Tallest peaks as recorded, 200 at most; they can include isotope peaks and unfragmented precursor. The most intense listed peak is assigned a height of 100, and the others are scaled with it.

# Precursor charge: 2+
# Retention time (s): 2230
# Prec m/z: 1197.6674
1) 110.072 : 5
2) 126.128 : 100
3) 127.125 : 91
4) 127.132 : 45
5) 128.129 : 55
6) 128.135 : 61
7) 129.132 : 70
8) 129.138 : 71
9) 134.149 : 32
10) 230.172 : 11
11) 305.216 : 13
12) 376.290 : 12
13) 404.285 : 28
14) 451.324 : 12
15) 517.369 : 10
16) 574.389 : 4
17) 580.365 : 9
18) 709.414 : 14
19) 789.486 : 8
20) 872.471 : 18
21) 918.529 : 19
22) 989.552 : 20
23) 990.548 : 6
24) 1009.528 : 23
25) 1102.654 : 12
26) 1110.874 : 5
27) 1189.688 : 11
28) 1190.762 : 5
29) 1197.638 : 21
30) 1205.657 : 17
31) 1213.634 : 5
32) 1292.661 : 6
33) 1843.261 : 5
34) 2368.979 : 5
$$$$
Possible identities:
  [TMTpro]-VLGSQEALSPVHYEEK[TMTpro] [99%]
Chemical formula: C95[13C]14H174N22[15N]4O33; Calculated mass: 2393.3088 Da; Bonds covered: 13 of 15; Protein: Amine oxidase [flavin-containing] A (Maoa, Q64133); Species: Mus musculus; Order not fixed by the main ion series: S4-Q5, P10-V11
Peak identities: 110.072 = imm. H, 126.128 = reporter, 127.125 = reporter, 127.132 = reporter, 128.129 = reporter, 128.135 = reporter, 129.132 = reporter, 129.138 = reporter, 134.149 = reporter, 305.216 = cleaved tag, 376.290 = a1, 404.285 = b1, 451.324 = y1, 517.369 = b2, 574.389 = b3, 580.365 = y2, 709.414 = y3, 789.486 = b5, 872.471 = y4, 918.529 = b6, 989.552 = b7, 990.548 = b7 iso1, 1009.528 = y5, 1102.654 = b8, 1189.688 = b9, 1205.657 = y7, 1292.661 = y8

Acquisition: The sample derives from Mus musculus. Sample details: material: medial prefrontal cortex. The peptides result from digestion with trypsin. The instrument in this experiment was Orbitrap Fusion Lumos.